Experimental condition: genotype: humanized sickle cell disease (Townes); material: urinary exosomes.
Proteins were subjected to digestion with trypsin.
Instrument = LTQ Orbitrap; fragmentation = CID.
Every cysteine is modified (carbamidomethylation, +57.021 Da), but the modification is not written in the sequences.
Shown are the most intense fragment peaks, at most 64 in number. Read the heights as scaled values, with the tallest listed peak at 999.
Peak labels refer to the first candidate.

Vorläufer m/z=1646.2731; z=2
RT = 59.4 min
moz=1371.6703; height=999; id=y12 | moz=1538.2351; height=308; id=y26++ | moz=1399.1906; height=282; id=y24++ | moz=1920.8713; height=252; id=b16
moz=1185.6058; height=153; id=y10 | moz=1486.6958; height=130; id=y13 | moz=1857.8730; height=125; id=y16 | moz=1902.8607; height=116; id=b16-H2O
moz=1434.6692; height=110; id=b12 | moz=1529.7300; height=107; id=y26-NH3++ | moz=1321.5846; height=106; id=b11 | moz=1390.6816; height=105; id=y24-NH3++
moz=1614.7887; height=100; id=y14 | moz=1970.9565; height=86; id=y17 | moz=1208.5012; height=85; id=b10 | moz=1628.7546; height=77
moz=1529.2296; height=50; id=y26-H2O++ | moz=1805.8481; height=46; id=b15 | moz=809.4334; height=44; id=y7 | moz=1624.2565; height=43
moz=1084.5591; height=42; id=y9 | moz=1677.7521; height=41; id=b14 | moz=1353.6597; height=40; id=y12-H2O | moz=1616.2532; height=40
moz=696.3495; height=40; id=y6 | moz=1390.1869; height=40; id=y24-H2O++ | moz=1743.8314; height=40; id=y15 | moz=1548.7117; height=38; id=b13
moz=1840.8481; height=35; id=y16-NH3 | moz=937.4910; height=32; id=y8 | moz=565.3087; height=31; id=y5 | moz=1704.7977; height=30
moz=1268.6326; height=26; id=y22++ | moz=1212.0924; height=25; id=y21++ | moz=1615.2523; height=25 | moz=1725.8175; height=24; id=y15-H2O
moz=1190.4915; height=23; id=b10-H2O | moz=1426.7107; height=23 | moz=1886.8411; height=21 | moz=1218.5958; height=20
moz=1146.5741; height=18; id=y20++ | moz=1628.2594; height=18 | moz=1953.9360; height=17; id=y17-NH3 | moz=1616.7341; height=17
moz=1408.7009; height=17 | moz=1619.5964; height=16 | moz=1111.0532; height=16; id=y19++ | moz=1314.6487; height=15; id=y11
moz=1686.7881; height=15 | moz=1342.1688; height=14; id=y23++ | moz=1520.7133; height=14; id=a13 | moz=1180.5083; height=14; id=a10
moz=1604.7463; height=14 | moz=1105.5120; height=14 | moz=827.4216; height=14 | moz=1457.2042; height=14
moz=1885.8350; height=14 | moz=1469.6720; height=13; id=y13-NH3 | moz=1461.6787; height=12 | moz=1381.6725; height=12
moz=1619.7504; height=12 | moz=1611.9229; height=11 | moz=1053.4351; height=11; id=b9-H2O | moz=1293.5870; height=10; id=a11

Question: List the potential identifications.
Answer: TDYDNFLMAHLINEKDGETFQLMGLYGR [very strong]

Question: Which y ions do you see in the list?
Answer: y5, y6, y7, y8, y9, y10, y11, y12, y13, y14, y15, y16, y17, y19, y20, y21, y22, y23, y24 and y26.

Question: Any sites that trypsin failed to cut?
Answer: 1 left uncut: after K15.

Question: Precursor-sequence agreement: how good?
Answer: Since the calculated m/z is 1646.2761, the error works out to -1.8 ppm.